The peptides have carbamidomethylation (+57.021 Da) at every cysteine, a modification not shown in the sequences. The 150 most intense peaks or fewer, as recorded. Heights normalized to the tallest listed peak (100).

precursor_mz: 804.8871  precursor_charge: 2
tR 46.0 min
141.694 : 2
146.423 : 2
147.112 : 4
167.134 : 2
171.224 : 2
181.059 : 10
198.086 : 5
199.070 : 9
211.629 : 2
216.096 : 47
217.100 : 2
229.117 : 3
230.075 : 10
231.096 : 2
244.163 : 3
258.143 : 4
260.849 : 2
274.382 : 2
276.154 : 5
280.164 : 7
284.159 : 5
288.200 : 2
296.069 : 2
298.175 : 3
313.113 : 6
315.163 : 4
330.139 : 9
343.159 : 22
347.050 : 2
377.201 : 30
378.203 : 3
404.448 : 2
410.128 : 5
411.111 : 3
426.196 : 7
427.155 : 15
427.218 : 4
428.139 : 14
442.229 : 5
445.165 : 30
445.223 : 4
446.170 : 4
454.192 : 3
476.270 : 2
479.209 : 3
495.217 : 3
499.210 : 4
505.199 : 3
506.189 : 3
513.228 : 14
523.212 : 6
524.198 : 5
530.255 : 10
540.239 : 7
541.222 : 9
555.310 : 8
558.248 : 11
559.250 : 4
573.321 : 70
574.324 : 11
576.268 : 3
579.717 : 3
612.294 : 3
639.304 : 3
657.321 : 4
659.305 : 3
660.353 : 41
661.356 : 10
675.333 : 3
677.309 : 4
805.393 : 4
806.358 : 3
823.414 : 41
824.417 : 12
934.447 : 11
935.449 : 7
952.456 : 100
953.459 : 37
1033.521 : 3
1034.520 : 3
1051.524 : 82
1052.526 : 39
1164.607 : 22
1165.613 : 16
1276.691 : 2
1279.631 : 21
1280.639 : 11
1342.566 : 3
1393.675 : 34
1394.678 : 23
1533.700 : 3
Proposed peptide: SQNDLVEYSPVTEK [confident]
Mods: none | Elemental formula: C69H109N17O27 | Theoretical neutral mass: 1607.7679 Da | Precursor error: -5.1 ppm | Intensity explained: 87% | Bonds covered: 12 of 13 | Residues the ladder does not order: S1-Q2
What each peak is: 147.112 (y1) | 198.086 (b2-H2O) | 199.070 (b2-NH3) | 216.096 (b2) | 217.100 (b2 isotope) | 229.117 (int(DL)) | 230.075 (int(ND)) | 231.096 (int(TE)) | 258.143 (y2-H2O) | 276.154 (y2) | 280.164 (int(PVT-H2O)) | 284.159 (int(SPV)) | 298.175 (int(PVT)) | 313.113 (b3-NH3) | 330.139 (b3) | 343.159 (int(NDL)) | 377.201 (y3) | 378.203 (y3 isotope) | 427.155 (b4-H2O) | 427.218 (int(PVTE)) | 428.139 (b4-NH3) | 442.229 (int(NDLV)) | 445.165 (b4) | 446.170 (b4 isotope) | 476.270 (y4) | 479.209 (int(VEYS)) | 530.255 (a5) | 540.239 (b5-H2O) | 541.222 (b5-NH3) | 555.310 (y5-H2O) | 558.248 (b5) | 559.250 (b5 isotope) | 573.321 (y5) | 574.324 (y5 isotope) | 639.304 (b6-H2O) | 657.321 (b6) | 660.353 (y6) | 661.356 (y6 isotope) | 823.414 (y7) | 824.417 (y7 isotope) | 934.447 (y8-H2O) | 935.449 (y8-H2O isotope) | 952.456 (y8) | 953.459 (y8 isotope) | 1033.521 (y9-H2O) | 1034.520 (y9-H2O isotope) | 1051.524 (y9) | 1052.526 (y9 isotope) | 1164.607 (y10) | 1165.613 (y10 isotope) | 1279.631 (y11) | 1280.639 (y11 isotope) | 1393.675 (y12) | 1394.678 (y12 isotope)

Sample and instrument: The sample was digested using trypsin. Measured on Orbitrap Fusion Lumos (HCD).